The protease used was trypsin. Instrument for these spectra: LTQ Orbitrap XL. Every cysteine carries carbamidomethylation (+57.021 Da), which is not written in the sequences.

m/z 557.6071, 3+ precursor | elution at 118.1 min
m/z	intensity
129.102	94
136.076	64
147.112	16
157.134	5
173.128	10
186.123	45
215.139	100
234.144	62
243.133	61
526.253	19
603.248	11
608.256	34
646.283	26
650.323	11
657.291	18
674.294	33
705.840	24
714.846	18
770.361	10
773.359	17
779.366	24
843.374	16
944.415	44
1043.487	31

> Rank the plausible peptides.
{"IEEAGKVTWMYESK": "very strong, 99%"}

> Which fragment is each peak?
y1-H2O 129.102, imm Y 136.076, y1 147.112, int GK 186.123, a2 215.139, y2 234.144, b2 243.133, y4 526.253, y11^2 650.323, y5 657.291, y12-H2O^2 705.840, y12^2 714.846, y13-H2O^2 770.361, y13^2 779.366, y6 843.374, y7 944.415, y8 1043.487

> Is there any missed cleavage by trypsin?
Yes, 1: after K6.

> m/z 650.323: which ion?
The signal at m/z 650.323 is annotated y11^2: the last 11 residues (AGKVTWMYESK), charge 2+.

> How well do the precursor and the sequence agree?
The m/z calculates to 557.6080, so the error is -1.6 ppm.

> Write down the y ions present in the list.
y1, y2, y4, y5, y6, y7, y8, y11, y12 and y13.